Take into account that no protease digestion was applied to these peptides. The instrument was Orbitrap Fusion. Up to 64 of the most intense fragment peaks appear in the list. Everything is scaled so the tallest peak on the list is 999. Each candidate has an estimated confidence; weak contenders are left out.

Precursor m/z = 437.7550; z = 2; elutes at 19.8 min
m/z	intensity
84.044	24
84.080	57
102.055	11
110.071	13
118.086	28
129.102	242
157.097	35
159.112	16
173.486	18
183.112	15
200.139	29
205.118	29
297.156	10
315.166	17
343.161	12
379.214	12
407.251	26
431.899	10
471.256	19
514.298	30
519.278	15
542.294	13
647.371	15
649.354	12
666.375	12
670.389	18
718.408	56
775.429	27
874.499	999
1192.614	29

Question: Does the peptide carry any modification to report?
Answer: The answer is no.

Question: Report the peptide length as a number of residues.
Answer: Its length is 9 residues.

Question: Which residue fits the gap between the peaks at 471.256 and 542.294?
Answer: The observed gap, 71.038, agrees with the residue mass of alanine (A), 71.037.

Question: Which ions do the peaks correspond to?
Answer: y1 118.086, y2 205.118, y5 519.278, y6 647.371, y7 718.408, b2 157.097, b5 471.256, b6 542.294, b7 670.389, b8(2+) 379.214, a2 129.102, a3 200.139, a6 514.298, parent 874.499, int. AKD 315.166, immonium K-17 84.080

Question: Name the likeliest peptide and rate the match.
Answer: GVAKDAKSV
P(correct): 99%